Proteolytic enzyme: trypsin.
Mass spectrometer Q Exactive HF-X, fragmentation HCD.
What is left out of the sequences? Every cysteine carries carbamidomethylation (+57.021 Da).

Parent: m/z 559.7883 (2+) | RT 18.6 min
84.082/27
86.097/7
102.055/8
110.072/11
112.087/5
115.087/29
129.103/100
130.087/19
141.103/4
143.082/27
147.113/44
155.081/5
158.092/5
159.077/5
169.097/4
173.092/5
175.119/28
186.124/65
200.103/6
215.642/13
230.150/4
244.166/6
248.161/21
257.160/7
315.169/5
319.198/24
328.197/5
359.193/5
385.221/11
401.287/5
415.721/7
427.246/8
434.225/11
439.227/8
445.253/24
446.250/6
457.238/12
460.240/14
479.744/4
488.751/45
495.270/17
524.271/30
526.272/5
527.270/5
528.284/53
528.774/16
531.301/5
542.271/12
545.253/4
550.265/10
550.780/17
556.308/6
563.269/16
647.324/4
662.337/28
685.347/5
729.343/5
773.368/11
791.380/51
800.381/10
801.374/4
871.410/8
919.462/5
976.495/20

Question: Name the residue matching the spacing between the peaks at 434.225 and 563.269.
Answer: Gap of 129.044 observed, consistent with residue mass 129.043 for glutamine (Q) with deamidation.

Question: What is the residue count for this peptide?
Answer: Residues: 11.

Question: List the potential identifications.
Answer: AAGKEVQ[Deamidated]DATK (prob. 99%)

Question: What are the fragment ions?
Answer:
m/z 84.082: Imm-K-NH3
m/z 102.055: Imm-E
m/z 115.087: a2
m/z 129.103: y1-H2O
m/z 130.087: y1-NH3
m/z 143.082: b2
m/z 147.113: y1
m/z 155.081: internal-AT-H2O
m/z 173.092: internal-AT
m/z 186.124: internal-GK
m/z 200.103: b3
m/z 230.150: y2-H2O
m/z 248.161: y2
m/z 257.160: internal-AGK
m/z 315.169: internal-GKE
m/z 319.198: y3
m/z 328.197: b4
m/z 434.225: y4
m/z 439.227: b5-H2O
m/z 457.238: b5
m/z 460.240: y8^2+
m/z 479.744: y9-H2O^2+
m/z 488.751: y9^2+
m/z 524.271: y10^2+
m/z 545.253: y5-H2O
m/z 550.780: prec-H2O^2+
m/z 556.308: b6
m/z 563.269: y5
m/z 662.337: y6
m/z 685.347: b7
m/z 773.368: y7-H2O
m/z 791.380: y7
m/z 800.381: b8
m/z 871.410: b9
m/z 976.495: y9

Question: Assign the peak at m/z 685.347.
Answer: Ion: b7. m/z: 685.347. Corresponds to the first 7 residues (AAGKEVQ), charge 1+.

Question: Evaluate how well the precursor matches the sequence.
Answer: Theoretical m/z = 559.7880, thus error = +0.5 ppm.

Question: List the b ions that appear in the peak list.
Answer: b2, b3, b4, b5, b6, b7, b8 and b9.

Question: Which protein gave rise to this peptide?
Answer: Uncharacterized protein (Esi_0011_0154, D8LCQ4), residues 398 to 408.